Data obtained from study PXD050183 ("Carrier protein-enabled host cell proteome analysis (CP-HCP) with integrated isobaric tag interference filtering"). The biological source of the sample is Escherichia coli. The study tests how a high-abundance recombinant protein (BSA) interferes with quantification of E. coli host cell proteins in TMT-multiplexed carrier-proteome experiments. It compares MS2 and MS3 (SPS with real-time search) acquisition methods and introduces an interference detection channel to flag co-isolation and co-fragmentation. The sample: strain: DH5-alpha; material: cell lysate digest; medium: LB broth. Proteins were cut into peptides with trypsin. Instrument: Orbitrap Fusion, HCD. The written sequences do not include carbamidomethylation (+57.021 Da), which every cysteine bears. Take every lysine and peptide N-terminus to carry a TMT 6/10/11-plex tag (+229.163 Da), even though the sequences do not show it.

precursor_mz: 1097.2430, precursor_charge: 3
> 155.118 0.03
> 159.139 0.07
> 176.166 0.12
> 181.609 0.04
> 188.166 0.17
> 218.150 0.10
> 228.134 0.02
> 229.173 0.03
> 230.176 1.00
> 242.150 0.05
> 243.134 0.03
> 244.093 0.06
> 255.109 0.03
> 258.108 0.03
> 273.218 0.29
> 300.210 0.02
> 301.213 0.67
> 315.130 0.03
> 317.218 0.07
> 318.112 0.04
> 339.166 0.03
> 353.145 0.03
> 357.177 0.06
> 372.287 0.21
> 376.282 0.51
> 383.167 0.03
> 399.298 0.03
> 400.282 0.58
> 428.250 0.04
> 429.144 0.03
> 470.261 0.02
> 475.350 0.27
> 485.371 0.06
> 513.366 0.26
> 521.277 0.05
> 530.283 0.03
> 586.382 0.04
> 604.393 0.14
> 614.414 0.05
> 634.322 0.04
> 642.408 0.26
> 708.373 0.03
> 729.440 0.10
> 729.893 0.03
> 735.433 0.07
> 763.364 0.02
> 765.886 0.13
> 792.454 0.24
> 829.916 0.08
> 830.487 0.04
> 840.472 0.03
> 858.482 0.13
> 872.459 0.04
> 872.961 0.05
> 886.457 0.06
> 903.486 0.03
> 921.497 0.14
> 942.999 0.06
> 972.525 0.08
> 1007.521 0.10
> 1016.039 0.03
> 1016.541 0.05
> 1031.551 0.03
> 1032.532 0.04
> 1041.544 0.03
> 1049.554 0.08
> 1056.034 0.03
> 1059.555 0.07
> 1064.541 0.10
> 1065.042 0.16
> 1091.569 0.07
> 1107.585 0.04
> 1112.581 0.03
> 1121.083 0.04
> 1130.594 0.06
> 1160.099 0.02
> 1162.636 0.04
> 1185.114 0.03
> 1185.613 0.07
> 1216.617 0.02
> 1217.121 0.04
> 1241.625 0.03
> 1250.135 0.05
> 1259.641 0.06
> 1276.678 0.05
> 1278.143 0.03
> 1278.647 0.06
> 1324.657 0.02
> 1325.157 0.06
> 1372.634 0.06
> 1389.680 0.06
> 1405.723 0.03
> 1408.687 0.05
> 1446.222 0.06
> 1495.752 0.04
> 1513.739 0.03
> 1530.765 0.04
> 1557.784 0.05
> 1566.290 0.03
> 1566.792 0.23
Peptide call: AVIESENSAERDQLLENLQEGMEVK, 99%
Modifications: only the fixed ones; Molecular formula: C133[13C]8H235N35[15N]2O50S; Precursor error: +4.8 ppm; Share of listed intensity explained: 60%; Bonds covered: 23 of 24; Protein: Small ribosomal subunit protein bS1 (rpsA, P0AG69); Species: Escherichia coli; Neutral mass: 3288.707 Da
Peak identities:
228.13 int. NL
242.15 int. QL
243.13 int. IE
244.09 int. EN
258.11 int. QE
315.13 int. QEG
318.11 int. EGM
357.18 int. DQL
372.29 a2
376.28 y1
400.28 b2
470.26 int. DQLL
475.35 y2
485.37 a3
513.37 b3
586.38 y3-H2O
604.39 y3
614.41 a4
642.41 b4
708.37 b11 2+
729.44 b5
735.43 y4
765.89 b12 2+
792.45 y5
829.92 b13 2+
830.49 a6
840.47 b6-H2O
858.48 b6
886.46 b14 2+
903.49 y6-H2O
921.50 y6
943.00 b15 2+
972.53 b7
1007.52 b16 2+
1016.04 y15 2+
1016.54 y15 2+ isotope
1031.55 y7-H2O
1032.53 y7-NH3
1041.54 b8-H2O
1049.55 y7
1056.03 b17-NH3 2+
1059.56 b8
1064.54 b17 2+
1065.04 b17 2+ isotope
1091.57 p-NH3 3+
1107.59 y17-NH3 2+
1112.58 b9-H2O
1121.08 b18 2+
1130.59 b9
1162.64 y8
1185.11 b19 2+
1185.61 b19 2+ isotope
1216.62 y19 2+
1217.12 y19 2+ isotope
1241.63 b10-H2O
1259.64 b10
1276.68 y9
1278.14 b21 2+
1278.65 b21 2+ isotope
1324.66 y21 2+
1325.16 y21 2+ isotope
1405.72 y10
1513.74 b12-NH3
1530.77 b12